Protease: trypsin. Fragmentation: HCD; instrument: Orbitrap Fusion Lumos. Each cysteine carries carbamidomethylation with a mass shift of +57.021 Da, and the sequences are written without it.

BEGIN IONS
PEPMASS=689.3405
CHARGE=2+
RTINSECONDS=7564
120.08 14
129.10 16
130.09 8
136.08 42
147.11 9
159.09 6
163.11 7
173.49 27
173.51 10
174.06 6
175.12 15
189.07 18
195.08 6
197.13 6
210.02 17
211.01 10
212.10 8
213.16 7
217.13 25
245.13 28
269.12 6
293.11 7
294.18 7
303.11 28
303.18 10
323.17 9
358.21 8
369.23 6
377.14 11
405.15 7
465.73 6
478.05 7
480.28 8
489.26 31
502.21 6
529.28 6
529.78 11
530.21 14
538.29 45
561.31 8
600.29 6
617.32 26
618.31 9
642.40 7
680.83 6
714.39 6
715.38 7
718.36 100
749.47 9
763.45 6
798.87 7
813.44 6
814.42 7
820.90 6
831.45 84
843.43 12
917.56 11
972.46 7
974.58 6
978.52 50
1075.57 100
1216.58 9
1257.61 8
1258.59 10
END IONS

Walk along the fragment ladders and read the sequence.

The precursor sits at m/z 689.3405 with charge 2+, so the neutral mass is 1376.666 Da.

y series | from C-terminus | start H2O + H+ (19.018):
y1 175.12: +156.10 = R
y2 303.18: +128.06 = Q
y3 489.26: +186.08 = W
y4 617.32: +128.06 = Q
y5 718.36: +101.04 = T
y6 831.45: +113.09 = L/I
y7 978.52: +147.07 = F
y8 1075.57: +97.05 = P
Subtract the last y ion from the whole peptide (MH+): 302.10 = a stretch of undetermined residues

b series, N-terminal residue first, counted from a proton (1.007):
b2 189.07: +188.06 = possibly G + M, or S + T (order not shown)
b3 303.11: +114.04 = N

These steps get as far as [188.06]NPFLTQWQR, leaving the gaps open. Any L could be I.

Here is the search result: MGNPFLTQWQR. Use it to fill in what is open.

188.06 Da is MG, whose residues add up to 188.062.
Total: 1376.666 Da calculated, 1376.666 Da from the precursor.

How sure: almost certain
Fragment matches: 175.12: y1; 303.18: y2; 489.26: y3; 617.32: y4; 718.36: y5; 831.45: y6; 978.52: y7; 1075.57: y8; 538.29: y8^2; 189.07: b2; 303.11: b3; 600.29: y4-NH3; 813.44: y6-H2O; 814.42: y6-NH3; 529.28: y8-H2O^2; 529.78: y8-NH3^2; 530.21: b5-NH3; 680.83: parent-NH3^2; 212.10: NP internal; 217.13: PF-CO internal; 245.13: PF internal; 269.12: GNP internal; 358.21: PFL internal; 120.08: imm F; 159.09: imm W